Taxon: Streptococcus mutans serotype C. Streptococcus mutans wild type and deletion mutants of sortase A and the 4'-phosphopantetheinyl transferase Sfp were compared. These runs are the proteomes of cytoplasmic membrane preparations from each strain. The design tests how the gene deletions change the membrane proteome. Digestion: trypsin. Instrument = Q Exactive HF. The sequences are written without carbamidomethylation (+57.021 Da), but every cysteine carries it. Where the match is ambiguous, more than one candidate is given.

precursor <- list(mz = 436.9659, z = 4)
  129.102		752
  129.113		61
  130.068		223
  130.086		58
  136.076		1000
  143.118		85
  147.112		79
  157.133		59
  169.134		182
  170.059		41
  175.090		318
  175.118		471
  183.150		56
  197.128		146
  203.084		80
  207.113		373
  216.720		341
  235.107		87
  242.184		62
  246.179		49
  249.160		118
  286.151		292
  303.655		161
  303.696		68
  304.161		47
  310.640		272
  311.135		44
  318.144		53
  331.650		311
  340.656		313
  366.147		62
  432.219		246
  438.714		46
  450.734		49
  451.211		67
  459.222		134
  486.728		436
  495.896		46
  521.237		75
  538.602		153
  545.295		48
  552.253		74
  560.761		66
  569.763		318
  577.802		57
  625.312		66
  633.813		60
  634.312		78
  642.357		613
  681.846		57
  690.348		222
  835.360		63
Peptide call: MAYLKPVFDPIQER plus a calcium ion in place of two protons (+37.947 Da), site not determined
ID confidence: 90%
Protein: Membrane protein insertase YidC 2 (yidC2, Q8DSP8); Protein positions: 94-107; Organism: Streptococcus mutans; Measured neutral mass: 1743.834 Da
Ions assigned: immonium R = 129.113, immonium Y = 136.076, int(PV-28) = 169.134, a2 = 175.090, y1 = 175.118, int(PV) = 197.128, b2 = 203.084, int(AY-28) = 207.113, int(AY) = 235.107, int(LK) = 242.184, y2-18 = 286.151, y2 = 304.161, b3 = 366.147, y3 = 432.219, y8^2 = 521.237, y13^3 = 538.602, b9^2 = 552.253, y9-18^2 = 560.761, y9^2 = 569.763, y10^2 = 633.813, y10^2 M+1 = 634.312, y5 = 642.357, y11-17^2 = 681.846, y11^2 = 690.348